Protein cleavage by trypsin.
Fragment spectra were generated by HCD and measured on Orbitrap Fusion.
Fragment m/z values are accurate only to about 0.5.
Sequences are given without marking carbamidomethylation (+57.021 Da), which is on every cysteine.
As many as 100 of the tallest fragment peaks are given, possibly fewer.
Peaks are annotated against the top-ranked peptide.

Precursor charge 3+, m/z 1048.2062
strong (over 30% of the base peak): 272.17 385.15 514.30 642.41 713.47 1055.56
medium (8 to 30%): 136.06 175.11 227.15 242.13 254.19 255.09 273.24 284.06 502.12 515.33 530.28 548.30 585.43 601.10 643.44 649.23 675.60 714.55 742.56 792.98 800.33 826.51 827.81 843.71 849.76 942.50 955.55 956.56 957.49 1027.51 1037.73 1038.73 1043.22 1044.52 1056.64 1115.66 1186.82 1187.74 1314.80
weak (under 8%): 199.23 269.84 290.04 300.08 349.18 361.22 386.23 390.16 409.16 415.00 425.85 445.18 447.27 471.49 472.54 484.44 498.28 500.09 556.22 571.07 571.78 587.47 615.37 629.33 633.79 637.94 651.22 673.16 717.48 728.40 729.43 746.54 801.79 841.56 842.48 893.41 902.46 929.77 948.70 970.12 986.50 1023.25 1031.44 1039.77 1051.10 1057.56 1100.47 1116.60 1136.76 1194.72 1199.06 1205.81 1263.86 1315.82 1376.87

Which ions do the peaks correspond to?
mz,ion
136.06,imm Y
175.11,y1
199.23,a2
227.15,b2
254.19,y2-H2O
255.09,y2-NH3
272.17,y2
385.15,y3
386.23,y3+i
514.30,y4
515.33,y4+i
585.43,y5 or a6
642.41,y6
643.44,y6+i
713.47,y7
714.55,y7+i
742.56,b14-H2O(2+) or b7
792.98,b15-H2O(2+)
826.51,y8
841.56,b8
849.76,b16-H2O(2+)
955.55,y9
956.56,b9
957.49,b9+i
1044.52,y19(2+)
1055.56,b10
1056.64,b10+i
1115.66,y10
1116.60,y10+i
1314.80,y12
1315.82,y12+i

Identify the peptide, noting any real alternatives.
{"ILIDGTEVDVPADYTLLQACEIAGAEIPR": "confident"}

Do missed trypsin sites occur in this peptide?
Missed cleavages: none.

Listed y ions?
y1, y2, y3, y4, y6, y7, y8, y9, y10, y12 and y19.

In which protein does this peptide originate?
NADH-quinone oxidoreductase (KEC54_06145, A0AAX3WHX7), residues 4 to 32; the same sequence is also encoded elsewhere (other genes: 1).

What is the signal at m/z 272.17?
For m/z 272.17, the assignment is y2: the last 2 residues (PR), charge 1+.